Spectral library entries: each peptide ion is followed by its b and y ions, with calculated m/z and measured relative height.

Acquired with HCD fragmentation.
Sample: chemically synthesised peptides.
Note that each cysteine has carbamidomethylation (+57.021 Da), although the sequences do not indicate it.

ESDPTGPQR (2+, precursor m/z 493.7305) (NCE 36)
m/z 175.119 (0.162)(y1) m/z 328.180 (0.360)(y6²⁺) m/z 400.230 (0.189)(y3) m/z 457.252 (0.803)(y4) m/z 558.299 (0.554)(y5) m/z 655.352 (1.000)(y6) m/z 770.379 (0.141)(y7)

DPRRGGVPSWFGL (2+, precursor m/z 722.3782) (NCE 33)
m/z 132.102 (0.005)(y1) m/z 189.123 (0.007)(y2) m/z 213.087 (0.001)(b2) m/z 336.192 (0.009)(y3) m/z 461.746 (0.001)(b9²⁺) m/z 522.271 (0.002)(y4) m/z 554.786 (0.002)(b10²⁺) m/z 616.338 (0.005)(y11²⁺)
m/z 628.320 (0.003)(b11²⁺) m/z 664.865 (1.000)(y12²⁺) m/z 706.356 (0.011)(y6) m/z 738.401 (0.001)(b7) m/z 805.424 (0.001)(y7) m/z 1075.568 (0.002)(y10)

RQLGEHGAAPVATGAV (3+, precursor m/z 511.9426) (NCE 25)
m/z 118.086 (0.231)(y1) m/z 189.123 (0.169)(y2) m/z 246.145 (0.073)(y3) m/z 347.193 (0.099)(y4) m/z 361.191 (0.007)(b6²⁺) m/z 389.701 (0.012)(b7²⁺) m/z 398.251 (0.005)(b3) m/z 418.230 (0.021)(y5)
m/z 425.220 (0.045)(b8²⁺) m/z 460.738 (0.500)(b9²⁺) m/z 509.265 (0.115)(b10²⁺) m/z 558.799 (1.000)(b11²⁺) m/z 584.315 (0.026)(b5) m/z 594.318 (0.801)(b12²⁺) m/z 644.841 (0.160)(b13²⁺) m/z 673.352 (0.900)(b14²⁺)
m/z 708.871 (0.396)(b15²⁺) m/z 721.374 (0.029)(b6) m/z 849.433 (0.042)(b8) m/z 920.470 (0.184)(b9) m/z 1116.591 (0.007)(b11)